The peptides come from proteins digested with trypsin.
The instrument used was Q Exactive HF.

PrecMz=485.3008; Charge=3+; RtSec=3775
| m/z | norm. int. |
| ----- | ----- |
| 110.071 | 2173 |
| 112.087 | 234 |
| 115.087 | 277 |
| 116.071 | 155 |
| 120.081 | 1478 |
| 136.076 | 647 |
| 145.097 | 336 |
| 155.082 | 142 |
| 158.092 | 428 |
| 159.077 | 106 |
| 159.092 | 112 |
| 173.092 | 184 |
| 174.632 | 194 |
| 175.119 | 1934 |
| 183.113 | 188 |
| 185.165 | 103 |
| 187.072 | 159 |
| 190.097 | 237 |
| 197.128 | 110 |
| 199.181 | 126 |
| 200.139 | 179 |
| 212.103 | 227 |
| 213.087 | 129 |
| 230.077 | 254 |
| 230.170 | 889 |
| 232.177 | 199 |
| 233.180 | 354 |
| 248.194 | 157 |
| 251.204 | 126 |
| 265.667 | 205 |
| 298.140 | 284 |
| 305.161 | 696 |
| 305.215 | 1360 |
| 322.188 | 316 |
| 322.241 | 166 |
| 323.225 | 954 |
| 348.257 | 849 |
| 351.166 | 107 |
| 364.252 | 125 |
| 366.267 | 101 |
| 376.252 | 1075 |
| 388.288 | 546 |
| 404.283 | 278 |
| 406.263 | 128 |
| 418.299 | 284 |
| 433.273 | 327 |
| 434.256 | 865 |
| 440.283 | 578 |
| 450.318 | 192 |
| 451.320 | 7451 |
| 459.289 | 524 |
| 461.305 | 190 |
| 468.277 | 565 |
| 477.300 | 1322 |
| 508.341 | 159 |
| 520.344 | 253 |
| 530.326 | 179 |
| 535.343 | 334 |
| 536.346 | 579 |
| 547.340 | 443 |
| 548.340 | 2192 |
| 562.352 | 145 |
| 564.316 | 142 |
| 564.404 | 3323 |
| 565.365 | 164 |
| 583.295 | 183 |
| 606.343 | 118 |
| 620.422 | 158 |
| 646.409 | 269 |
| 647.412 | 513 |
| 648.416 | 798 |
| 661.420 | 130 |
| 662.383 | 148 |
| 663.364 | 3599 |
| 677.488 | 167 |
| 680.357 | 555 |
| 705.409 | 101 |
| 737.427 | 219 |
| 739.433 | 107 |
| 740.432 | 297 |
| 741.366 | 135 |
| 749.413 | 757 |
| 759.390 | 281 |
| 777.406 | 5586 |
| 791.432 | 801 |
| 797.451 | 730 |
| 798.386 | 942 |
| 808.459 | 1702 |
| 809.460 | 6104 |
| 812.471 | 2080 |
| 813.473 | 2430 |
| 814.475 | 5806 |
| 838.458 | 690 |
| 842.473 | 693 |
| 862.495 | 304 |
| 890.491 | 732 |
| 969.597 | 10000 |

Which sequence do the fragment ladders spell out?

The precursor sits at m/z 485.3008 with charge 3+, so the neutral mass is 1452.881 Da.

Starting from water plus a proton (19.018), the y series reads from the C-terminus:
y1 451.320: +432.302 = K(+304.21)
y2 564.404: +113.084 = L/I
y3 677.488: +113.084 = L/I
Final y -> MH+: 776.40 = residues left unassigned

b series, reading in from the N-terminus, initial value a proton (1.007):
b1 376.252: +375.245 = A with the terminal +304.21
b2 477.300: +101.048 = T
b3 548.340: +71.040 = A
b4 663.364: +115.024 = D
b5 777.406: +114.042 = N
b6 890.491: +113.085 = L/I
MH+ - H2O - last b ion: 545.39 = possibly K(+304.21) + L/I (order not shown)

The matching peptide is (tmtpro)-ATADNLIK(tmtpro); 1452.880 Da is its calculated mass. The mass differences alone cannot distinguish L from I.

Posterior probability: 99%
Peaks accounted for: 305.215 is intact tag, 348.257 is a1, 376.252 is b1, 451.320 is y1, 459.289 is b2-H2O, 477.300 is b2, 520.344 is a3, 530.326 is b3-H2O, 548.340 is b3, 564.404 is y2, 663.364 is b4, 677.488 is y3, 749.413 is a5, 759.390 is b5-H2O, 777.406 is b5, 862.495 is a6, 890.491 is b6